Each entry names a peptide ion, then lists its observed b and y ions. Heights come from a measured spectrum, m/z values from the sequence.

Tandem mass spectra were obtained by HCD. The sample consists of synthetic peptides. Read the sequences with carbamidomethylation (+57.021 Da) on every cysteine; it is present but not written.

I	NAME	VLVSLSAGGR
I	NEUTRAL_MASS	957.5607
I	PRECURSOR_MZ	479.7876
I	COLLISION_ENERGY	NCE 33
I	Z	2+
m/z, Relative intensity (%), annotation
746.416, 100, y8
647.347, 88, y7
213.160, 66, b2
447.231, 35, y5
560.315, 24, y6
859.500, 10, y9
360.199, 8, y4
175.119, 7, y1
289.162, 5, y3
312.228, 4, b3
399.260, 1, b4
232.140, 1, y2
280.661, 1, y6++

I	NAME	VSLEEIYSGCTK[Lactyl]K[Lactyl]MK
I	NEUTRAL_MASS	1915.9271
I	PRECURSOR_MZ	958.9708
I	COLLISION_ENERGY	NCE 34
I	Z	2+
m/z, Relative intensity (%), annotation
478.269, 100, y3
996.485, 60, y7
147.113, 59, y1
187.108, 39, b2
300.192, 38, b3
678.385, 38, y4
558.277, 28, b5
865.921, 25, y13++
779.433, 23, y5

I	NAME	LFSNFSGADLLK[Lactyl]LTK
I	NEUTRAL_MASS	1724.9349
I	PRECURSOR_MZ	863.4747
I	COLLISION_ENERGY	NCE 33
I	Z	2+
m/z, Relative intensity (%), annotation
1117.646, 100, y10
561.361, 60, y4
1030.614, 54, y9
261.160, 48, b2
361.245, 31, y3
248.160, 28, y2
787.529, 27, y6
1264.715, 26, y11
902.556, 25, y7
1465.790, 21, y13
674.445, 21, y5
147.113, 20, y1
973.593, 15, y8
1378.758, 12, y12
348.192, 11, b3
462.235, 9, b4
609.303, 8, b5

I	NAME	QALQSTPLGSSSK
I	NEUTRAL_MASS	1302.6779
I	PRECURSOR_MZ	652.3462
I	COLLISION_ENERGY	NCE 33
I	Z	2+
m/z, Relative intensity (%), annotation
675.367, 100, y7
863.447, 72, y9
313.187, 38, b3
1104.589, 31, y11
200.103, 30, b2
776.415, 29, y8
465.230, 28, y5
991.505, 26, y10
321.177, 11, y3
408.209, 9, y4
147.113, 8, y1
234.145, 8, y2
1175.627, 6, y12
338.187, 5, y7++
578.314, 5, y6
441.246, 3, b4
1070.548, 1, b11
629.325, 1, b6
1157.580, 1, b12

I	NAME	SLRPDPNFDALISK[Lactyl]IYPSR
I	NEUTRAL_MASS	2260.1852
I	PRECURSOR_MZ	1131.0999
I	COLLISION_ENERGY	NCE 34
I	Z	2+
m/z, Relative intensity (%), annotation
569.304, 100, b5
1692.896, 54, y14
175.119, 21, y1
1219.704, 21, y10
201.123, 17, b2
357.224, 16, b3
1042.495, 11, b9
359.204, 7, y3
557.270, 4, b10++

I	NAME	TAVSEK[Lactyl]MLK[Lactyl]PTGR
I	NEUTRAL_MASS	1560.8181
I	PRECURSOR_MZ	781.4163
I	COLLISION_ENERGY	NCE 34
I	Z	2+
m/z, Relative intensity (%), annotation
430.241, 100, y4
175.119, 97, y1
630.357, 43, y5
1290.672, 41, y10
173.092, 38, b2
874.482, 34, y7
1203.640, 32, y9
743.441, 29, y6
1074.598, 24, y8
272.160, 20, b3

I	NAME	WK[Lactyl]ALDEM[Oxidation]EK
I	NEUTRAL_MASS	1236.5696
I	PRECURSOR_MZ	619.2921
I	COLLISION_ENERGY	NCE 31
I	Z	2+
m/z, Relative intensity (%), annotation
851.382, 100, y7
387.203, 44, b2
780.344, 26, y6
1051.498, 23, y8
458.240, 20, b3
147.113, 18, y1
667.260, 17, y5
552.233, 16, y4
526.252, 12, y8++
423.191, 9, y3
276.155, 9, y2
571.324, 1, b4
1091.471, 1, b8
686.351, 1, b5
390.676, 1, y6++
962.429, 1, b7

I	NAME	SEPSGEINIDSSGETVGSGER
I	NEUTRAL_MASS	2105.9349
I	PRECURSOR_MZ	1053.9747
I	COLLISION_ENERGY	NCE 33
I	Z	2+
m/z, Relative intensity (%), annotation
1180.508, 100, y12
1407.635, 85, y14
1065.481, 70, y11
505.237, 42, y5
945.937, 40, y19++
1520.719, 36, y15
1293.592, 34, y13
705.353, 24, y7
978.449, 24, y10
891.417, 21, y9
175.119, 21, y1
587.231, 20, b6
217.082, 11, b2
448.215, 11, y4
604.305, 10, y6

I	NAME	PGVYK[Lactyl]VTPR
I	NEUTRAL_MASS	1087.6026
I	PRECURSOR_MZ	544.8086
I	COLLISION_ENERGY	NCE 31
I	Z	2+
m/z, Relative intensity (%), annotation
155.081, 100, b2
835.467, 73, y6
991.557, 69, y8
254.150, 34, b3
672.404, 33, y5
472.288, 32, y4
272.172, 25, y2
373.219, 25, y3
175.119, 24, y1
934.536, 18, y7
417.213, 9, b4
617.329, 9, b5
418.237, 5, y6++
817.445, 5, b7
716.398, 3, b6

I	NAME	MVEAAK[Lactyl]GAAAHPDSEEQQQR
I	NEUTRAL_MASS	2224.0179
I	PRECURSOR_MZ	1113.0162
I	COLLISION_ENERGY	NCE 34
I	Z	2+
m/z, Relative intensity (%), annotation
1116.492, 100, y9
1253.551, 31, y10
904.412, 29, y7
1523.683, 28, y14
1324.588, 17, y11
1109.541, 16, b11
1395.625, 16, y12
231.116, 14, b2
360.159, 13, b3
431.196, 10, b4
830.408, 9, b8
559.295, 9, y4
901.445, 9, b9
502.233, 7, b5
933.440, 7, y17++
862.403, 7, y15++
175.119, 7, y1
1723.799, 6, y15
1466.662, 6, y13
1019.439, 5, y8
972.482, 5, b10
997.962, 5, y18++
1794.796, 5, b17
1794.837, 5, y16
688.337, 4, y5
733.835, 4, y13++
762.345, 4, y14++
431.236, 3, y3
303.178, 3, y2

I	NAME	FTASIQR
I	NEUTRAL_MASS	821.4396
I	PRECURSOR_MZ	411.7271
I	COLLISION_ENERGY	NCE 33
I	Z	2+
m/z, Relative intensity (%), annotation
574.331, 100, y5
675.378, 49, y6
503.294, 38, y4
175.119, 23, y1
416.262, 9, y3
303.178, 8, y2
249.123, 8, b2
407.193, 1, b4
252.150, 1, y4++